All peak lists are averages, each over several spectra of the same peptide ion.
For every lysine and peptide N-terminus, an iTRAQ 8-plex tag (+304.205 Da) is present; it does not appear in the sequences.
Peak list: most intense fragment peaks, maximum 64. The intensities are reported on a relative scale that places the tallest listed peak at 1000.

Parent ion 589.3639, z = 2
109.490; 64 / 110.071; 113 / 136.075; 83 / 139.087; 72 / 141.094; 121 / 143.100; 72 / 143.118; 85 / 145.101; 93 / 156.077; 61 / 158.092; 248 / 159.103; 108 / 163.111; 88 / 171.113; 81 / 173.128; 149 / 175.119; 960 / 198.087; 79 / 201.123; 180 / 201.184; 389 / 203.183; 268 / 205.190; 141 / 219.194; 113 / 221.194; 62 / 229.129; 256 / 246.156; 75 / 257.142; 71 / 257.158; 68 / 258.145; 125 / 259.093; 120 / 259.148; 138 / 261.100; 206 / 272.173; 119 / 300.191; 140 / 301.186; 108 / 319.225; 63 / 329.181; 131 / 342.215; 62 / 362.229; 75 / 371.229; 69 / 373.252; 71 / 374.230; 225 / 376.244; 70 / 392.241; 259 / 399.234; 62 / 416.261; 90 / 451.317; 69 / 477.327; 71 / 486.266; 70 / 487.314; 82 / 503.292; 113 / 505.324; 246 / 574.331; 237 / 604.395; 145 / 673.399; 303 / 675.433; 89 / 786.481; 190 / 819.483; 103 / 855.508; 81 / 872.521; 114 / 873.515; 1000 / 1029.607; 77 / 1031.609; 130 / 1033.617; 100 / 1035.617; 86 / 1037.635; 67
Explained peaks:
y1-17 158.092
y1 175.119
y2-17 229.129
y2 246.156
internal VAS 258.145
internal ASGL 329.181
y3-17 342.215
internal IVAS 371.229
b1 392.241
y4-17 399.234
y4 416.261
a2 477.327
y5-17 486.266
b2-18 487.314
y5 503.292
b2 505.324
y6 574.331
b3 604.395
y7 673.399
b4 675.433
y8 786.481
b6 819.483
Call: SIVASGLAR, firm
Modifications: only the fixed ones
Chemical formula: C44[13C]7H92N15[15N]O15
Monoisotopic mass: 1176.7133 Da
Matched intensity: 41%
Bonds covered: 8 of 8
From protein: S-adenosylmethionine synthase 4 (METK4, Q9LUT2)
Residues: 292-300
Species: Arabidopsis thaliana

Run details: Sampled organism(s): Arabidopsis thaliana. Precursor fragmentation: HCD.